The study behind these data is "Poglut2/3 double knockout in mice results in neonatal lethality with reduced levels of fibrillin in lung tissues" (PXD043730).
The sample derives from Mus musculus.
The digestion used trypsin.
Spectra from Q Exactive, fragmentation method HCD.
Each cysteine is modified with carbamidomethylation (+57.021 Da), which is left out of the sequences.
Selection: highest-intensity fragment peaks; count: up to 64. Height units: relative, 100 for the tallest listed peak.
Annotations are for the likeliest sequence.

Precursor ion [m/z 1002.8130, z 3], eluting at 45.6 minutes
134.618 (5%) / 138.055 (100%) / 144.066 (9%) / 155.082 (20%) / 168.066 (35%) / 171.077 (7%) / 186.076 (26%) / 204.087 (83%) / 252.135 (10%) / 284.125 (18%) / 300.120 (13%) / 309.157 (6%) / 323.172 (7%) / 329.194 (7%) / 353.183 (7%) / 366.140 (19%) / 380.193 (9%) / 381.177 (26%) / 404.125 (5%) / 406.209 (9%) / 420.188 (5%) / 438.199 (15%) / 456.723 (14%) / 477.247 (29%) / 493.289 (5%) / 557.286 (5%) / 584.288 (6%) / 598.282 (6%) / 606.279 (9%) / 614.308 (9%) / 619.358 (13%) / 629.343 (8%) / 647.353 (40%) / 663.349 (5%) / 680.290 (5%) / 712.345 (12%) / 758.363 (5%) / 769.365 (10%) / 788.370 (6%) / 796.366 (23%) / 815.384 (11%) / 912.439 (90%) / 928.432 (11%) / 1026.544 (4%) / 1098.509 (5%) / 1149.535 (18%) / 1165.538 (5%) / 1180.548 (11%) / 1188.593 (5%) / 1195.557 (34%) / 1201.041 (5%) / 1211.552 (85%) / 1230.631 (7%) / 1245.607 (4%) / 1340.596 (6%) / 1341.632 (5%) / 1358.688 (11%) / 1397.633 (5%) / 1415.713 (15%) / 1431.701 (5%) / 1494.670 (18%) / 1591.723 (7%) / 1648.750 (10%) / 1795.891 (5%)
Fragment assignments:
329.194 → y3 +GPR
557.286 → y5 +PM
614.308 → y6 +G
758.363 → y8 +GS
815.384 → y9 +G
912.439 → y10 +P
456.723 → y10^2+
1098.509 → y12 +GE
1211.552 → y13 +P(+15.99)
606.279 → y13^2+
1340.596 → y14 +E
1494.670 → y16 +PG
1591.723 → y17 +P
796.366 → y17^2+
1648.750 → y18 +G
1180.548 → y25^2+
1341.632 → y29^2+
647.353 → b8
1026.544 → b12
1230.631 → b14 +GF
1358.688 → b15 +Q
1415.713 → b16 +G
1795.891 → b20
629.343 → b8-H2O
619.358 → a8
155.082 → int. PG
171.077 → int. P(+15.99)G
252.135 → int. PGP
284.125 → int. PGE
300.120 → int. GEP(+15.99)
309.157 → int. GPPG
323.172 → int. PPGA
380.193 → int. PGPQ
381.177 → int. PPGE
406.209 → int. PGPPG
477.247 → int. PGPPGA
584.288 → int. PGPQGF
Proposed peptides: {"GLPGPPGAPGPQGFQGPPGEP(+15.99)GEPGGSGPMGPR": 0.99}
Elemental formula: C131H196N38O42S; Calculated mass: 3005.4090 Da; Cleavages seen: 16 of 32; Measured neutral mass: 3005.417 Da; Stretches of unproven order: G1-G4, P5-A8, P9-Q12, G13-F14, P18-G19, G22-E23, G26-S27, P29-M30, G31-R33